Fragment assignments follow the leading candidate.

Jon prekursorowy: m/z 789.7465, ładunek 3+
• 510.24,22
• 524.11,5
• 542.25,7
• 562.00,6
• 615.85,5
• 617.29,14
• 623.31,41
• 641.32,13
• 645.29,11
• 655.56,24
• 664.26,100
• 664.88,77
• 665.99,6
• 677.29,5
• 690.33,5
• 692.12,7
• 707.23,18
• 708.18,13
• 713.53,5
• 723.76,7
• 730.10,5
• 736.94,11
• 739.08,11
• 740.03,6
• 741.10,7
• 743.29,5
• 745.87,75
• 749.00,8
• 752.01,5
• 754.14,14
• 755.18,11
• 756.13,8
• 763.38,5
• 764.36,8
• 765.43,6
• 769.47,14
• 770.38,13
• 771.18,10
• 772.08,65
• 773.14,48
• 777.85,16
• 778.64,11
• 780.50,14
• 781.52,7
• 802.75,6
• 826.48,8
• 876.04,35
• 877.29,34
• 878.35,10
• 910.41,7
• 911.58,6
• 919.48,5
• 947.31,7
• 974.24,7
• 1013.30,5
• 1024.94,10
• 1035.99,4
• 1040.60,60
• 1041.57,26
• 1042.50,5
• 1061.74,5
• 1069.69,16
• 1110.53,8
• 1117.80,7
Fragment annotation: y(12)++ at 615.85 | b(6) at 617.29 | y(6) at 645.29 | y(13)++ at 664.26 | y(14)-H2O++ at 736.94 | y(14)++ at 745.87 | b(7) at 764.36 | y(16)++ at 876.04 | b(19)++ at 1024.94 | b(9) at 1040.60
Putative peptide: LGDALFFLYPPSQDSAVQVTAK [90%]
Mods: none | Calculated mass: 2366.2158 Da | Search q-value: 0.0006 | Order not fixed by the main ion series: L1-F6, P11-A16, V17-V19, T20-K22

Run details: Proteolysis: trypsin. How were the ions fragmented? By CID. Fragments were measured at unit resolution, so match them within 0.5 m/z.